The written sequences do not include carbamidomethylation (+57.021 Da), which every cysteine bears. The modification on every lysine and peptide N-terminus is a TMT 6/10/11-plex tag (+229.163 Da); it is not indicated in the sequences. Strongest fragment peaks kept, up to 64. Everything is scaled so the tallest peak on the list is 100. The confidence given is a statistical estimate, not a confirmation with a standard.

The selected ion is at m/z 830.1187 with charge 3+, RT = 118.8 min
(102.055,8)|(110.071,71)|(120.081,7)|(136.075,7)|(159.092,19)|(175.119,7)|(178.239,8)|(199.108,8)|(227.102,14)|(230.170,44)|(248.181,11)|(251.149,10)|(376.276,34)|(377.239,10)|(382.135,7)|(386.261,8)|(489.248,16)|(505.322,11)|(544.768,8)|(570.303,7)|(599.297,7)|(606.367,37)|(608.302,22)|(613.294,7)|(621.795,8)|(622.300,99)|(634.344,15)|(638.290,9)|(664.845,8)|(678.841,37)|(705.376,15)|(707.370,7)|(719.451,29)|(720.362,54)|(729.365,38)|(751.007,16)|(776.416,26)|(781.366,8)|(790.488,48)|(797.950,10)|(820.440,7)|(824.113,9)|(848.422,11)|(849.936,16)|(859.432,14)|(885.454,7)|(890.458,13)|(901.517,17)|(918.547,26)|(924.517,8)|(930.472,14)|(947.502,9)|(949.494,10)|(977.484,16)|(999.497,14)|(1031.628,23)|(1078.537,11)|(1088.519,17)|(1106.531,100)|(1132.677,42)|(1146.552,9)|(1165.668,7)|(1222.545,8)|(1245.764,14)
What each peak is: immonium E 102.055; immonium H 110.071; immonium F 120.081; whole tag 230.170; HL internal 251.149; y1 376.276; b1 377.239; y2 505.322; y3 606.367; b9-H2O²⁺ 613.294; b9²⁺ 622.300; b3 634.344; b10²⁺ 678.841; b4 705.376; y4 719.451; b11-H2O²⁺ 720.362; b11²⁺ 729.365; b5 776.416; y5 790.488; p-H2O³⁺ 824.113; b13²⁺ 849.936; b14²⁺ 885.454; b6 890.458; y6-NH3 901.517; y6 918.547; a7 949.494; b7 977.484; y7 1031.628; a8 1078.537; b8-H2O 1088.519; b8 1106.531; y8 1132.677; y9 1245.764
Rank 1: FQEAANSEHLTLQALTEK (0.99)
Formula: C104[13C]8H180N26[15N]2O35
Monoisotopic mass: 2487.3375 Da
Error: -1.3 ppm
Cleavages seen: 16 of 17
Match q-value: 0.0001
Measured neutral mass: 2487.334 Da
Residues whose order the peaks leave open: Q2-E3

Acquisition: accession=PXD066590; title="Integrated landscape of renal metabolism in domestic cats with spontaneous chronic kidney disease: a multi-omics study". The sample analysed here came from Felis catus. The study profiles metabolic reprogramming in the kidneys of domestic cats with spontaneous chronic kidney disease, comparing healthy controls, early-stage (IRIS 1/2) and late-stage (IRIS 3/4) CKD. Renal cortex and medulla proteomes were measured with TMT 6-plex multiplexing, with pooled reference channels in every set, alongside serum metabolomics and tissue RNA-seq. Sample conditions: material: kidney medulla. Proteolysis: trypsin. The mass spectrometer used for acquisition was Orbitrap Fusion Lumos.